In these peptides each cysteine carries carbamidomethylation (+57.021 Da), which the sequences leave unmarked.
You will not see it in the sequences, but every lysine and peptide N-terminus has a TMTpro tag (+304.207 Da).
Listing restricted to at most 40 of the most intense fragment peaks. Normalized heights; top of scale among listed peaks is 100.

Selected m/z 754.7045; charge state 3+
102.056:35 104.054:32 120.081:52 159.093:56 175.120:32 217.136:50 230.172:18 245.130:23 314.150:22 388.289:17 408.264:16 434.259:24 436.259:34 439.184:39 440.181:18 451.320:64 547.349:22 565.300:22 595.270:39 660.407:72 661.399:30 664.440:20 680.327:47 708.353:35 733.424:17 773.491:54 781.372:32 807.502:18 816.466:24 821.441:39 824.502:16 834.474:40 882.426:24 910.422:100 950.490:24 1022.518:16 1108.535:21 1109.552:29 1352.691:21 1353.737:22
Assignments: 102.056 imm E | 104.054 imm M | 120.081 imm F | 175.120 y1 | 217.136 PF-CO internal | 245.130 PF internal | 408.264 a1 | 436.259 b1 | 565.300 b2 | 595.270 y5 | 680.327 b3 | 708.353 y6 | 781.372 b4 | 821.441 y7 | 882.426 a5 | 910.422 b5 | 950.490 y8 | 1108.535 y10 | 1352.691 y12
Best match: MEDTEPFSAELLSAMMR
Assignment confidence: 99%
PTMs: only the fixed ones
Elemental formula: C90[13C]7H157N21[15N]2O32S3
Organism: Mus musculus
Neutral mass: 2261.092 Da
Order not fixed by the main ion series: P6-F7, S8-A9, S13-M16

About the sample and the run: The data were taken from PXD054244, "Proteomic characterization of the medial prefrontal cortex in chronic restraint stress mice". The analysed material came from Mus musculus. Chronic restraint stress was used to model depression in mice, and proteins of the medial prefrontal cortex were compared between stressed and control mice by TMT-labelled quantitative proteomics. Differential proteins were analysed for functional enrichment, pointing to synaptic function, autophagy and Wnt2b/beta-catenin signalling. Sample conditions: material: medial prefrontal cortex. enzyme=trypsin. Instrument for these spectra: Orbitrap Fusion Lumos.